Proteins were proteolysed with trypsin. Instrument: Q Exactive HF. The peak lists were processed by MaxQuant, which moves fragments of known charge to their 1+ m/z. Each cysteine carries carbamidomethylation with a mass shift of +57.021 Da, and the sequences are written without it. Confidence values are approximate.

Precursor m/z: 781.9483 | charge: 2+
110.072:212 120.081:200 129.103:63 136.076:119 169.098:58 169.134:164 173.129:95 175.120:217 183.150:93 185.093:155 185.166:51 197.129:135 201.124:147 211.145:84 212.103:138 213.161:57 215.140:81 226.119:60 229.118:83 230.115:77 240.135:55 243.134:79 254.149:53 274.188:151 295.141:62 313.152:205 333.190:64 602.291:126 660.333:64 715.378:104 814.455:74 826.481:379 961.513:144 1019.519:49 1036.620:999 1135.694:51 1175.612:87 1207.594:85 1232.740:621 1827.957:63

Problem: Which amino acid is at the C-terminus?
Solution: Arginine [R].

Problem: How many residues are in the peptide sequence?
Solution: It contains 15 residues.

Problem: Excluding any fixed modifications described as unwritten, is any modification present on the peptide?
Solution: No, there is none to report.

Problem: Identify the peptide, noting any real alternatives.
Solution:
1) GATTPVPLPLLNDVR - 99%

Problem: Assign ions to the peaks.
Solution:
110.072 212 unknown
120.081 200 unknown
129.103 63 unknown
136.076 119 unknown
169.098 58 unknown
169.134 164 int PV-CO
173.129 95 unknown
175.120 217 y1
183.150 93 int PL-CO
185.093 155 unknown
185.166 51 unknown
197.129 135 int PV
201.124 147 unknown
211.145 84 int PL
212.103 138 b3-H2O
213.161 57 unknown
215.140 81 unknown
226.119 60 unknown
229.118 83 unknown
230.115 77 b3
240.135 55 unknown
243.134 79 unknown
254.149 53 unknown
274.188 151 y2
295.141 62 unknown
313.152 205 b4-H2O
333.190 64 unknown
602.291 126 unknown
660.333 64 unknown
715.378 104 unknown
814.455 74 unknown
826.481 379 y7
961.513 144 unknown
1019.519 49 unknown
1036.620 999 y9
1135.694 51 y10
1175.612 87 unknown
1207.594 85 unknown
1232.740 621 y11
1827.957 63 unknown

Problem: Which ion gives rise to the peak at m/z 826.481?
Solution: That's y7 at m/z 826.481, in other words the last 7 residues (PLLNDVR), charge 1+.

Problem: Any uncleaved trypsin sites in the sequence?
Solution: No.

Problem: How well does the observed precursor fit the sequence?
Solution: From the calculated m/z, 781.9487, an error of -0.5 ppm follows.

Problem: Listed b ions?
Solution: b3.